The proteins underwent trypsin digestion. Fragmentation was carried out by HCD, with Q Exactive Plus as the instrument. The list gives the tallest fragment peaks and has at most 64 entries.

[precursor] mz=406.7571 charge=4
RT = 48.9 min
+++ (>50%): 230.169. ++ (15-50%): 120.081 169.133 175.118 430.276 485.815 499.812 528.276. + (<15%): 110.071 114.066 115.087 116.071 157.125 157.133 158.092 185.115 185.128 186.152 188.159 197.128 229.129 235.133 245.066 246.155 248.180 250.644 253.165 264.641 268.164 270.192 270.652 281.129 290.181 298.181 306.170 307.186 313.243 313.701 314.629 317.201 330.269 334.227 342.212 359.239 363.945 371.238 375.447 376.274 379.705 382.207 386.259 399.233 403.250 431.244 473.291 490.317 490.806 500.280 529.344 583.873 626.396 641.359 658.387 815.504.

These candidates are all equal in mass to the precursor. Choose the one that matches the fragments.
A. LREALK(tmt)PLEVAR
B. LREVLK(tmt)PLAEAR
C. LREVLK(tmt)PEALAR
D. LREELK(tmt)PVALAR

(D)

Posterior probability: 0.99
Ion assignments: 158.09 is y1-17, 175.12 is y1, 229.13 is y2-17, 230.17 is whole tag, 246.16 is y2, 253.17 is b2-17, 264.64 is b4(2+), 268.16 is internal PVA, 270.19 is b2, 313.70 is y6(2+), 342.21 is y3-17, 359.24 is y3, 371.24 is a3, 382.21 is b3-17, 399.23 is b3, 430.28 is y4, 490.81 is b6-18(2+), 499.81 is b6(2+), 500.28 is a4, 528.28 is b4, 529.34 is y5, 626.40 is y6, 641.36 is b5